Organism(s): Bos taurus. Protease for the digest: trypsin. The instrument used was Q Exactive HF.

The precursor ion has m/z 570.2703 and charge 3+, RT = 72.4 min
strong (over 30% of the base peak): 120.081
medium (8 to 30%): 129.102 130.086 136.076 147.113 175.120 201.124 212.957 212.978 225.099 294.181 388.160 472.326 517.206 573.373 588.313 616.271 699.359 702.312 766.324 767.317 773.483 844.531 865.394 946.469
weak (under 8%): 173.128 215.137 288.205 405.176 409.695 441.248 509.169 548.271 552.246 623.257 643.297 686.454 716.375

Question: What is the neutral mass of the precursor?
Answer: 1707.789 Da, from (m/z − 1.00728) × 3.

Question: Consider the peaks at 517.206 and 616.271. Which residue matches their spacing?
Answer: Gap of 99.065 observed, consistent with residue mass 99.068 for valine (V).

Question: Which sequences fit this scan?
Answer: SHYEVFTEQFFFK
Confidence in the match: almost certain
Other contenders: none close

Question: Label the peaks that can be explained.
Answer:
120.081  imm. F
129.102  y1-H2O
130.086  y1-NH3
136.076  imm. Y
147.113  y1
225.099  b2
294.181  y2
388.160  b3
405.176  internal EQF
441.248  y3
517.206  b4
552.246  b9-H2O++
588.313  y4
616.271  b5
699.359  y5-NH3
716.375  y5
946.469  y7

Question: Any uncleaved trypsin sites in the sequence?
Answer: Zero missed sites.

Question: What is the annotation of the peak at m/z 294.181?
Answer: m/z 294.181 is y2: the last 2 residues (FK), charge 1+.

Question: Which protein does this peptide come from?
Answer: Ketimine reductase mu-crystallin (CRYM, Q2KHX6), residues 150 to 162.